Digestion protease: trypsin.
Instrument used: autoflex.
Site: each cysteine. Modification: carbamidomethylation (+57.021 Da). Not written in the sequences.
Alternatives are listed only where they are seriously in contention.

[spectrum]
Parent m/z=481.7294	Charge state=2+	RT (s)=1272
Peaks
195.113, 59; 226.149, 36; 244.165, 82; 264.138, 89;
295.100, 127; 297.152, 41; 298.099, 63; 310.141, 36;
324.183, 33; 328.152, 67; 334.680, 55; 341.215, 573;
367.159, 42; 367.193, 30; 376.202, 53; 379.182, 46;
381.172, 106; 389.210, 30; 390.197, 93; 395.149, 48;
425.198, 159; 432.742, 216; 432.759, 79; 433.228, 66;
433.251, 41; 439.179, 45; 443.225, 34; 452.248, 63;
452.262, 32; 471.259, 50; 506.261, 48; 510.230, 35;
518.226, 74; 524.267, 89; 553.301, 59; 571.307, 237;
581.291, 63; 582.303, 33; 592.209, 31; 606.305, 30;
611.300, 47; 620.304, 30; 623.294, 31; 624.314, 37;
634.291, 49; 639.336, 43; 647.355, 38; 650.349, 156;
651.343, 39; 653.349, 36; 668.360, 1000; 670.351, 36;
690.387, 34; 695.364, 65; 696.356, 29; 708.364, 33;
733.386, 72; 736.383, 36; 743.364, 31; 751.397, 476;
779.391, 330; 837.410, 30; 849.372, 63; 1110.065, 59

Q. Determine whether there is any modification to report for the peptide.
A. Yes, it carries phosphorylation on T2.

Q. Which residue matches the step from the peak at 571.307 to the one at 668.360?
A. gap=97.053; residue=proline (P); residue mass=97.053

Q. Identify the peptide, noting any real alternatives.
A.
1) IT[+79.9663]PTEPPK - high

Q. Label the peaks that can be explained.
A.
mz,ion
244.165,y_2
341.215,y_3
571.307,y_5
668.360,y_6
334.680,y_6++
849.372,y_7
425.198,y_7++
295.100,b_2
452.248,y_4-H2O
553.301,y_5-H2O
650.349,y_6-H2O
651.343,y_6-NH3
751.397,y_7-H3PO4
376.202,y_7-H3PO4++
524.267,b_5-H3PO4
432.742,p-H3PO4++
195.113,int PP
310.141,int PTE-H2O
328.152,int PTE